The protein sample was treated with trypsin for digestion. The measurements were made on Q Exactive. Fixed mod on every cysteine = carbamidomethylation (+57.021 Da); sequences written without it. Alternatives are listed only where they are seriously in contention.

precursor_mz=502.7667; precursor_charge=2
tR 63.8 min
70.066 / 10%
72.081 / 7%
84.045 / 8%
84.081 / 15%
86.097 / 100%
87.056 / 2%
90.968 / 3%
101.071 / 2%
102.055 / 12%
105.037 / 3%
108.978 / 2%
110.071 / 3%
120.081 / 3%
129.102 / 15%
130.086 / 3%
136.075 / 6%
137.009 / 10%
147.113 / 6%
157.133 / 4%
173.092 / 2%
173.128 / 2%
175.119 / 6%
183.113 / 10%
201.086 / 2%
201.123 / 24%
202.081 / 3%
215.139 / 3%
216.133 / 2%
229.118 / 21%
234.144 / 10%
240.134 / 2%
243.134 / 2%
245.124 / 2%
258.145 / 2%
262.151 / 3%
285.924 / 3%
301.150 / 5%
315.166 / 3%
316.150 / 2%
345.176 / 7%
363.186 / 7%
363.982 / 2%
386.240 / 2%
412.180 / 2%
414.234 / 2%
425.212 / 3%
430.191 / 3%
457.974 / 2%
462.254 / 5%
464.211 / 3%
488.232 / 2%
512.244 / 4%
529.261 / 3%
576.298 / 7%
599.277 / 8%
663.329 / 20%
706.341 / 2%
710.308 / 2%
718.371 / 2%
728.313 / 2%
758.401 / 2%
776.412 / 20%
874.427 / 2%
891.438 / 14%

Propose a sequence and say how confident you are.
LDLSNVQ[Deamidated]SK
ID confidence: near certain
Alternative assignments: nothing close

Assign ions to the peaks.
imm V at 72.08 | imm K-NH3 at 84.08 | imm L/I at 86.10 | imm N at 87.06 | y1-H2O at 129.10 | y1-NH3 at 130.09 | y1 at 147.11 | a2 at 201.12 | int(SN) at 202.08 | y2-H2O at 216.13 | b2 at 229.12 | y2 at 234.14 | int(SNV) at 301.15 | int(LSN) at 315.17 | int(DLS) at 316.15 | y3-H2O at 345.18 | y3 at 363.19 | int(LSNV) at 414.23 | int(DLSN) at 430.19 | y4 at 462.25 | y5 at 576.30 | y6 at 663.33 | y7-H2O at 758.40 | y7 at 776.41 | y8 at 891.44

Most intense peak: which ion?
m/z 86.097 is due to imm L/I, that is, the immonium ion of leucine or isoleucine.

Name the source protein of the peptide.
Microtubule-associated protein tau (MAPT, P57786, Macaca mulatta), residues 300 to 308; the same sequence is also encoded elsewhere (other genes: 2).

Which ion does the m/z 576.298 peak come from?
For m/z 576.298, the assignment is y5: the last 5 residues (NVQSK), charge 1+.